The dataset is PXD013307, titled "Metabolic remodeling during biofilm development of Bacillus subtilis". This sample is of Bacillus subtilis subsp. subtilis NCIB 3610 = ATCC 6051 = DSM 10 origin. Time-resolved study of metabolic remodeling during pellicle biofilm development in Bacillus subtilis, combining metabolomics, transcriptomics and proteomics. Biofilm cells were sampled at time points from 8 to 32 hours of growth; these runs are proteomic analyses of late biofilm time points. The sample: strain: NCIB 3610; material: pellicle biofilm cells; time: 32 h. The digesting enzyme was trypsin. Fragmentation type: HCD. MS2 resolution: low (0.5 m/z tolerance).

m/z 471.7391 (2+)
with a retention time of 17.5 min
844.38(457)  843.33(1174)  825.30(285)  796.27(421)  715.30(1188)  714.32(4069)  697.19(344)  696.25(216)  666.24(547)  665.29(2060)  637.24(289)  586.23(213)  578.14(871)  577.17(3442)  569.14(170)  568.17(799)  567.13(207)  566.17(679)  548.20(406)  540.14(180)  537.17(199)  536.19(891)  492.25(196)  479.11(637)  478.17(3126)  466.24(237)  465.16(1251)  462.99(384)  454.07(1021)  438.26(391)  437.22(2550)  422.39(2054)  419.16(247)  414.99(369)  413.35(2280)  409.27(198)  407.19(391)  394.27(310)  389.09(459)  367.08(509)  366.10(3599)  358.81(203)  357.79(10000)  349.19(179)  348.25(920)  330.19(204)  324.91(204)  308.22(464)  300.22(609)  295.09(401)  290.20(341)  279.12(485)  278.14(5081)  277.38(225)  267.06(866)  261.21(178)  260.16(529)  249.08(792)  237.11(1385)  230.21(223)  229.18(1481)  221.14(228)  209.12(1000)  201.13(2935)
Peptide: VEHVAEMK, firm
Mass error: -0.4 ppm; Bond coverage: 7 of 7; Species: Bacillus subtilis; Observed mass: 941.464 Da
Ion assignments:
844.38(457)(y(7) M+1)  843.33(1174)(y(7))  825.30(285)(y(7)-H2O)  796.27(421)(b(7))  715.30(1188)(y(6) M+1)  714.32(4069)(y(6))  697.19(344)(unassigned)  696.25(216)(y(6)-H2O)  666.24(547)(b(6) M+1)  665.29(2060)(b(6))  637.24(289)(a(6))  586.23(213)(unassigned)  578.14(871)(y(5) M+1)  577.17(3442)(y(5))  569.14(170)(unassigned)  568.17(799)(unassigned)  567.13(207)(unassigned)  566.17(679)(unassigned)  548.20(406)(unassigned)  540.14(180)(unassigned)  537.17(199)(b(5) M+1)  536.19(891)(b(5))  492.25(196)(unassigned)  479.11(637)(y(4) M+1)  478.17(3126)(y(4))  466.24(237)(b(4) M+1)  465.16(1251)(b(4))  462.99(384)(unassigned)  454.07(1021)(unassigned)  438.26(391)(unassigned)  437.22(2550)(a(4))  422.39(2054)(y(7)++)  419.16(247)(unassigned)  414.99(369)(unassigned)  413.35(2280)(y(7)-H2O++)  409.27(198)(unassigned)  407.19(391)(y(3))  394.27(310)(unassigned)  389.09(459)(y(3)-H2O)  367.08(509)(b(3) M+1)  366.10(3599)(b(3))  358.81(203)(unassigned)  357.79(10000)(y(6)++)  349.19(179)(unassigned)  348.25(920)(b(3)-H2O)  330.19(204)(unassigned)  324.91(204)(unassigned)  308.22(464)(unassigned)  300.22(609)(unassigned)  295.09(401)(unassigned)  290.20(341)(unassigned)  279.12(485)(unassigned)  278.14(5081)(y(2))  277.38(225)(unassigned)  267.06(866)(unassigned)  261.21(178)(unassigned)  260.16(529)(unassigned)  249.08(792)(unassigned)  237.11(1385)(unassigned)  230.21(223)(unassigned)  229.18(1481)(b(2))  221.14(228)(unassigned)  209.12(1000)(unassigned)  201.13(2935)(a(2))